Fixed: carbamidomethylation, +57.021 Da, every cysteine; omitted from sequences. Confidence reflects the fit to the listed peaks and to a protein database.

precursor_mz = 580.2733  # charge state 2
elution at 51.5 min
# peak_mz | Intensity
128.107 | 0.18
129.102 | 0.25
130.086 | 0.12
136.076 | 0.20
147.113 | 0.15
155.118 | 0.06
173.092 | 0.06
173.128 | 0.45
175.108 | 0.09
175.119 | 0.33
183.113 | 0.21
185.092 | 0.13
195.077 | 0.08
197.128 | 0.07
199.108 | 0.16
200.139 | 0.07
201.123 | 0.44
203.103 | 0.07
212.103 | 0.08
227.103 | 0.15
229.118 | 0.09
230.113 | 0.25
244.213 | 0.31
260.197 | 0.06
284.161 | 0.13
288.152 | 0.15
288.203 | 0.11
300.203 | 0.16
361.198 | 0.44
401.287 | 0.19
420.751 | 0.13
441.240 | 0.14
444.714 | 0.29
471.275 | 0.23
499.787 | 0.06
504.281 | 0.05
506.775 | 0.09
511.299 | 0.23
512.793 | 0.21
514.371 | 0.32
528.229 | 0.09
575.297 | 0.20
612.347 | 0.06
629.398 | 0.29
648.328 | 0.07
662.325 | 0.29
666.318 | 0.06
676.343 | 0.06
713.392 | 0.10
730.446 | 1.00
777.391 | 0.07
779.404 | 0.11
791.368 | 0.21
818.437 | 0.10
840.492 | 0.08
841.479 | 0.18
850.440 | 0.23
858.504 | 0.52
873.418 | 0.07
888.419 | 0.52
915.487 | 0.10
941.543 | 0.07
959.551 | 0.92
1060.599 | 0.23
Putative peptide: GDVPESVDWR
Match confidence: almost certain
Runners-up: nothing close
Mass error: +1.3 ppm
Matched intensity: 18%
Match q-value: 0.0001
Organism: Entamoeba histolytica
Measured neutral mass: 1158.532 Da
Order not fixed by the main ion series: G1-V3, V7-D8
Peak annotations: 175.119 y1, 361.198 y2, 575.297 y4, 662.325 y5, 791.368 y6, 888.419 y7, 444.714 y7²⁺
Likely co-fragmented peptide: VTTQTDILIR (2+, m/z 580.34): 201.123 b2, 288.203 y2, 401.287 y3, 514.371 y4, 629.398 y5, 730.446 y6, 858.504 y7, 959.551 y8, 1060.599 y9

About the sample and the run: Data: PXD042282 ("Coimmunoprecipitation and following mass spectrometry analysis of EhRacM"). In terms of species, the sample is from Entamoeba histolytica HM-1:IMSS. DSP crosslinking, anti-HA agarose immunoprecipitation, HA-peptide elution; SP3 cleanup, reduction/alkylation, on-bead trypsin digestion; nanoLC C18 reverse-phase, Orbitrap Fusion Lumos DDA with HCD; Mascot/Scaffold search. The sample: strain: HM-1:IMSS; material: trophozoites; genotype: HA-EhRacM overexpression; treatment: DSP crosslinking; medium: BIS medium; extract: anti-HA co-immunoprecipitation eluate. The enzyme used for digestion was trypsin. The peptides were measured on Orbitrap Fusion Lumos.